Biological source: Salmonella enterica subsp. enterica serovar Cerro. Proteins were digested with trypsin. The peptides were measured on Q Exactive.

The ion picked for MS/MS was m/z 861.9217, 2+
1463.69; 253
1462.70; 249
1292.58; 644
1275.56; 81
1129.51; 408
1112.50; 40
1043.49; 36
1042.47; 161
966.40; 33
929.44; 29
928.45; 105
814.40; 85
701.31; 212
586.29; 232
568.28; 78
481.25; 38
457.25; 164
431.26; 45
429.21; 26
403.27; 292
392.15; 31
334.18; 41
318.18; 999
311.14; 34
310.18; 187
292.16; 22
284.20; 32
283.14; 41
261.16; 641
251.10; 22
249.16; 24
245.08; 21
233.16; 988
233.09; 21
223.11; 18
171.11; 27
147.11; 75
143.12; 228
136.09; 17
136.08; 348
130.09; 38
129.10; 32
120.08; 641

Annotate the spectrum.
[(147.11, "y1"), (310.18, "y2"), (457.25, "y3"), (586.29, "y4"), (701.31, "y5"), (814.40, "y6"), (1129.51, "y9"), (1292.58, "y10"), (1462.70, "y12"), (261.16, "b2"), (318.18, "b3"), (431.26, "b4"), (129.10, "y1-H2O"), (130.09, "y1-NH3"), (292.16, "y2-H2O"), (568.28, "y4-H2O"), (1275.56, "y10-NH3"), (233.16, "a2"), (403.27, "a4"), (143.12, "internal LG-CO"), (171.11, "internal LG"), (223.11, "internal YS-CO"), (233.09, "internal YS-H2O"), (245.08, "internal DE"), (251.10, "internal YS"), (283.14, "internal FY-CO"), (284.20, "internal LGI"), (311.14, "internal FY"), (334.18, "internal GIY"), (392.15, "internal DEF"), (429.21, "internal SNNL"), (120.08, "immonium F"), (136.08, "immonium Y")]

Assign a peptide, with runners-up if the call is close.
FLGIYSNNLDEFYK
Reliability: near certain

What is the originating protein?
Polyphosphate kinase (ppk, O86090, Salmonella typhimurium), residues 38 to 51; number of other genes with the same peptide: 5.

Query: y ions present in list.
y1, y2, y3, y4, y5, y6, y9, y10 and y12.

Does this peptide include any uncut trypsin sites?
It has none.

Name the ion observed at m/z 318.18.
m/z 318.18 is b3: the first 3 residues (FLG), charge 1+.